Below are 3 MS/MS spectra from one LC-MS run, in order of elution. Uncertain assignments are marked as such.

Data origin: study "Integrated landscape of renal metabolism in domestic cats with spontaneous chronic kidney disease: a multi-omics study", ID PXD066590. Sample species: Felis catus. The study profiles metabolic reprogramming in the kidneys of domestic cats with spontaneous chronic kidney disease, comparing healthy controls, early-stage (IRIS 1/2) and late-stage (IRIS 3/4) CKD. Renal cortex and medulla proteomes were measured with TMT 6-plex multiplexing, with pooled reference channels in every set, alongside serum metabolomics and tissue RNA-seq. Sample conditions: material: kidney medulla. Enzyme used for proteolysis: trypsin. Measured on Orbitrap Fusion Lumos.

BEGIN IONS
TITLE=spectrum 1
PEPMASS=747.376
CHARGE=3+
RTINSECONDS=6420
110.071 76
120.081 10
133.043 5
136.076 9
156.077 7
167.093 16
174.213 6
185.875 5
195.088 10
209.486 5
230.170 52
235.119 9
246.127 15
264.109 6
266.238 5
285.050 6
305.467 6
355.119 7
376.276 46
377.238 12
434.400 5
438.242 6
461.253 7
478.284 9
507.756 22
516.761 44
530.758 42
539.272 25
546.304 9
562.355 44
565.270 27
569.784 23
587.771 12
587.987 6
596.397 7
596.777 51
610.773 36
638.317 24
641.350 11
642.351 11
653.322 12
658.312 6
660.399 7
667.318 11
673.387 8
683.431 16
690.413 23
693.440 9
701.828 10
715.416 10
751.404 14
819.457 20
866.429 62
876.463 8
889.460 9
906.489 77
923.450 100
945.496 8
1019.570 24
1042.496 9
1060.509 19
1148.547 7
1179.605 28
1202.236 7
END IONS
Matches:
1. (tmt)-FTC(cam)LN(deam)GHC(cam)ISEQWK(tmt) picked at isotope +1 - 0.90
Theoretical neutral mass: 2238.0967 Da
Cleavages seen: 13 of 13
Protein: EGF-like domain-containing protein (LRP2, A0ABI8A380)
Residues: 2705-2718
Protein's organism: Felis catus
Residues the ladder does not order: none
Interpreted peaks: imm H = 110.07 | imm F = 120.08 | imm C(cam) = 133.04 | int. GH-CO = 167.09 | int. GH = 195.09 | tag ion = 230.17 | int. GHC(cam) = 355.12 | y1 = 376.28 | b1 = 377.24 | b2 = 478.28 | b7++ = 530.76 | y2 = 562.36 | b8++ = 610.77 | b3 = 638.32 | b9-H2O++ = 658.31 | b9++ = 667.32 | y3-NH3 = 673.39 | y3 = 690.41 | b10-H2O++ = 701.83 | b4 = 751.40 | y4 = 819.46 | b5 = 866.43 | y5-NH3 = 889.46 | y5 = 906.49 | b6 = 923.45 | y6 = 1019.57 | b7-H2O = 1042.50 | b7 = 1060.51 | y7 = 1179.61

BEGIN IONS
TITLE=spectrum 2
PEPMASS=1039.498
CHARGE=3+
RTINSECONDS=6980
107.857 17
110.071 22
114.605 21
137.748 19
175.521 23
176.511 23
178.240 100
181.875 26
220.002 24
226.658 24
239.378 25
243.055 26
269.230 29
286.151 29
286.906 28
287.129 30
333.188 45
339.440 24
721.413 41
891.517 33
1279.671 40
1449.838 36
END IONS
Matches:
1. (tmt)-SIFSGIGSTAEPVSHSTTSDYQWDASR picked at isotope +1 - 0.60
2. another sequence or form - 0.40
Interpreted peaks: imm H = 110.07 | y3 = 333.19 | b5 = 721.41 | b7 = 891.52 | b11 = 1279.67

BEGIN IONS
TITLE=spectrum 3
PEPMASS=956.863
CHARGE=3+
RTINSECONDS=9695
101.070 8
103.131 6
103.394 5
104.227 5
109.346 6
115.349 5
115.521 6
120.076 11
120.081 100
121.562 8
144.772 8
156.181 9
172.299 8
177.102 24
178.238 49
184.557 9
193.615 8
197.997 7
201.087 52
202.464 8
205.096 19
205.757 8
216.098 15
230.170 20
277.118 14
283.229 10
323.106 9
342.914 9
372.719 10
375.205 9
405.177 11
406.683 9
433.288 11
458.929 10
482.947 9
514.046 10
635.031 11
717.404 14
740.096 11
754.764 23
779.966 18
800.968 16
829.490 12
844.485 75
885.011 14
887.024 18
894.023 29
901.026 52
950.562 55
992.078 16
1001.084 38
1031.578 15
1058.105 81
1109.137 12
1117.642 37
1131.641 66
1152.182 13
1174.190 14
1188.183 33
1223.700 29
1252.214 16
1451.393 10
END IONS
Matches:
1. ISEQSDAK(tmt)LK(tmt)EIVTNFLAGFEA - 0.90
Theoretical neutral mass: 2867.5686 Da
Cleavages seen: 10 of 21
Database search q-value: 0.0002
Protein: ATP synthase subunit alpha (ATP5F1A, A0ABI7YD11)
Residues: 532-553
Protein's organism: Felis catus
Residues the ladder does not order: I1-K10, F20-A22
Interpreted peaks: imm Q = 101.07 | imm F = 120.08 | int. GF-CO = 177.10 | y2-H2O = 201.09 | int. GF = 205.10 | int. QS = 216.10 | tag ion = 230.17 | int. FE = 277.12 | int. NFL = 375.21 | y4-H2O = 405.18 | b10++ = 779.97 | b11++ = 844.49 | b12++ = 901.03 | b13++ = 950.56 | b14-H2O++ = 992.08 | b14++ = 1001.08 | b15++ = 1058.11 | b16++ = 1131.64 | b17++ = 1188.18 | b18++ = 1223.70 | b19++ = 1252.21